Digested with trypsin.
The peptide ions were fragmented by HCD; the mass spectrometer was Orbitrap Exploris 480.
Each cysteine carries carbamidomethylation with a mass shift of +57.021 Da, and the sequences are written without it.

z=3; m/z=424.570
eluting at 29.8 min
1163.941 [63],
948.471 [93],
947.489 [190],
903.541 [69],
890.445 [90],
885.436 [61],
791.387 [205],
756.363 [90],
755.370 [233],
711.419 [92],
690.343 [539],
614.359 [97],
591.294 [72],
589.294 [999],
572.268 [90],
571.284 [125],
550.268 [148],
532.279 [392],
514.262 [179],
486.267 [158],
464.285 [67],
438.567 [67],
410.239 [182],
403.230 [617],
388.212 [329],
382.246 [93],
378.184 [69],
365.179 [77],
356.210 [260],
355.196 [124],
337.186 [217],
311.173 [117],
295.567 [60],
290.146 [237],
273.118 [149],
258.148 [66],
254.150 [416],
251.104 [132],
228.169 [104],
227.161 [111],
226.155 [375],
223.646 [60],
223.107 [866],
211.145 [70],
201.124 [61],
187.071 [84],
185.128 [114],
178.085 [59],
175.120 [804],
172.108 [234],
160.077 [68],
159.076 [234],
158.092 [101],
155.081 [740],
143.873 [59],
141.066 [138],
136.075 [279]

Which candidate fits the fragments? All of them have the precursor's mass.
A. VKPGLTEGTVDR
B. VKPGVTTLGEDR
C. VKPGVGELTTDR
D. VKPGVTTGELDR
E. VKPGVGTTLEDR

Select D (VKPGVTTGELDR). Matches (b and y ions) = 6 for A, 9 for B, 7 for C, 11 for D and 8 for E.

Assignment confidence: very high
Ions assigned:
ion	m/z
y1+	175.120
y2+	290.146
y3+	403.230
y4+	532.279
y5+	589.294
y6+	690.343
y7+	791.387
y8+	890.445
y9+	947.489
b2+	228.169
b4+	382.246
y1-NH3+	158.092
y2-NH3+	273.118
y4-H2O+	514.262
y5-H2O+	571.284
y5-NH3+	572.268
b2-NH3+	211.145
b5-NH3+	464.285
int TG-H2O	141.066
int PG	155.081
int TG	159.076
int GE	187.071
int VT	201.124
int KP	226.155
int PGV	254.150
int PGVT	355.196